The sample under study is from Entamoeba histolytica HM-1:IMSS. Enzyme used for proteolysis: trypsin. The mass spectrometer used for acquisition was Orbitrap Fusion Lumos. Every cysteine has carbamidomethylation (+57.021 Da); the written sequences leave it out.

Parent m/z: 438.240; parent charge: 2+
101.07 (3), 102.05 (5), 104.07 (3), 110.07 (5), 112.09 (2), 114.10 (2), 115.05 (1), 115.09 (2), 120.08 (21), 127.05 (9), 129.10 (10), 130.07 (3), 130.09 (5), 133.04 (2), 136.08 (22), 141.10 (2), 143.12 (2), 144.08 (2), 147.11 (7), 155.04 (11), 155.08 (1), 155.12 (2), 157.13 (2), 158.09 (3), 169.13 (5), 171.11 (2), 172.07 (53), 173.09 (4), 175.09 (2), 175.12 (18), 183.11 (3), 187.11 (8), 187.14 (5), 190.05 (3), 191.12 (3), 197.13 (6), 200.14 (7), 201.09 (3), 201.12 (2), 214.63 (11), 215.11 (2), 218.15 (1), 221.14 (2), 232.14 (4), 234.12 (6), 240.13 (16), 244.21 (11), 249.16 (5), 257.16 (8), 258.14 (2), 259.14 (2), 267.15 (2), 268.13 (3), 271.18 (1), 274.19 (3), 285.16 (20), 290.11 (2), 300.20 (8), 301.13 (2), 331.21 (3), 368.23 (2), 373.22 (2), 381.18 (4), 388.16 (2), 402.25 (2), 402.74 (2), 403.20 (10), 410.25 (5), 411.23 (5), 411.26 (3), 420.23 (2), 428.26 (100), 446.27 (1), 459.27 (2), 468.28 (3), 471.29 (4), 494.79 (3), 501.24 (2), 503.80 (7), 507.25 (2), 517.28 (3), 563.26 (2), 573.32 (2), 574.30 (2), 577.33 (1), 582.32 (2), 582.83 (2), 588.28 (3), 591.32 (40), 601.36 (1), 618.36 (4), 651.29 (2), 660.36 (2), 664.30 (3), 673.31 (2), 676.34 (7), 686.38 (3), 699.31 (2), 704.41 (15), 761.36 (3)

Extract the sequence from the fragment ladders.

Neutral precursor mass: 874.465 Da, from m/z 438.240 at charge 2+.

y series | from C-terminus | start H2O + H+ (19.018):
y1 175.12: +156.10 = R
y2 232.14: +57.02 = G
y3 331.21: +99.07 = V
y4 428.26: +97.05 = P
y5 591.32: +163.06 = Y
y6 704.41: +113.09 = L/I
How far from the last y ion to MH+? 171.06 = a gap that may be G + N (this step gives no order)

The b-ion series, read from the N-terminus, with a start of 1.007 (one proton):
b2 172.07: +171.06 = a gap that may be G + N (this step gives no order)
b3 285.16: +113.09 = L/I

These singly charged ions give only part of the sequence: <gap 171.06>LYPVGR. L is written for L/I.

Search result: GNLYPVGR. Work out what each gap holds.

Gap 171.06 -> GN (171.064)
The whole peptide comes to 874.466 Da, against 874.465 measured.

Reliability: 99%
Ions assigned:
m/z 112.09: immonium R-NH3
m/z 136.08: immonium Y
m/z 144.08: a2
m/z 155.04: b2-NH3
m/z 158.09: y1-NH3
m/z 169.13: internal-PV-CO
m/z 172.07: b2
m/z 175.12: y1
m/z 197.13: internal-PV
m/z 214.63: y4 2+
m/z 215.11: y2-NH3
m/z 232.14: y2
m/z 257.16: a3
m/z 267.15: b3-H2O
m/z 268.13: b3-NH3
m/z 285.16: b3
m/z 331.21: y3
m/z 410.25: y4-H2O
m/z 428.26: y4
m/z 574.30: y5-NH3
m/z 591.32: y5
m/z 704.41: y6